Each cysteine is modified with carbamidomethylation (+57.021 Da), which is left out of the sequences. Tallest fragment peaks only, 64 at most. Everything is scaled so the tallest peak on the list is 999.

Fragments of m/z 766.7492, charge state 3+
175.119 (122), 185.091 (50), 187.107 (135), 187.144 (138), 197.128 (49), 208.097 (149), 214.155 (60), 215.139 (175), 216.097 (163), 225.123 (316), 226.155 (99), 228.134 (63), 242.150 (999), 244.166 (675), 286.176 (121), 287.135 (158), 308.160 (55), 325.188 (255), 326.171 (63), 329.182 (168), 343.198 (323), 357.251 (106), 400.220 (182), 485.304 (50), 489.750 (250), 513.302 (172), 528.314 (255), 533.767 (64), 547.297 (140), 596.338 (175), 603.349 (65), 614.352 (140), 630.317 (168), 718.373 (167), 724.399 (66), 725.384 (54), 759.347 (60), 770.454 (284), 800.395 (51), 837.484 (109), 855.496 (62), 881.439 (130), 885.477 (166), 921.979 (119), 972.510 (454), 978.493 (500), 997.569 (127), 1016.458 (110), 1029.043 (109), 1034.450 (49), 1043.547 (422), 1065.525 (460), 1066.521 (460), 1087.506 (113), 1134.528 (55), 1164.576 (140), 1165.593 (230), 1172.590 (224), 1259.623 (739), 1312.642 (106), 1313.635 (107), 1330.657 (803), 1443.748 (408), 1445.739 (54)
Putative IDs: {"LQTLATNLLASEASDK(+114.04)GNLPK": "99%"}
Mods: a diglycine remnant of ubiquitin on K16 | Formula: C98H168N28O35 | Monoisotopic mass: 2297.2227 Da | Precursor mass error: +1.3 ppm | Matched intensity: 67% | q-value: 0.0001 | Taxon: Mus musculus | Precursor neutral mass: 2297.226 Da | Order not shown by the fragments: L1-Q2, A5-L8, G17-N18, P20-K21
Identified fragments: 187.144 [int(TL-CO)] | 197.128 [int(TL-H2O)] | 214.155 [a2] | 215.139 [int(TL)] | 216.097 [int(TN)] | 225.123 [b2-NH3] | 226.155 [y2-H2O] | 228.134 [int(NL)] | 242.150 [b2] | 244.166 [y2] | 286.176 [int(TLA)] | 287.135 [int(ATN)] | 325.188 [b3-H2O] | 326.171 [b3-NH3] | 329.182 [int(TNL)] | 343.198 [b3] | 357.251 [y3] | 400.220 [int(LATN)] | 528.314 [y5] | 630.317 [y11²⁺] | 724.399 [b7-H2O] | 725.384 [b7-NH3] | 770.454 [y6] | 837.484 [b8-H2O] | 855.496 [b8] | 885.477 [y7] | 921.979 [y17²⁺] | 972.510 [y8] | 1029.043 [y19²⁺] | 1043.547 [y9] | 1172.590 [y10] | 1259.623 [y11] | 1312.642 [y12-H2O] | 1313.635 [y12-NH3] | 1330.657 [y12] | 1443.748 [y13]

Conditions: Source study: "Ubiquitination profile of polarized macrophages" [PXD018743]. The sample was prepared from Mus musculus. Sample details: material: macrophages; treatment: vehicle (PBS); extract: K-ε-GG ubiquitin remnant peptide enrichment. Cleavage enzyme: trypsin. Spectra were acquired by HCD fragmentation; the instrument was Q Exactive.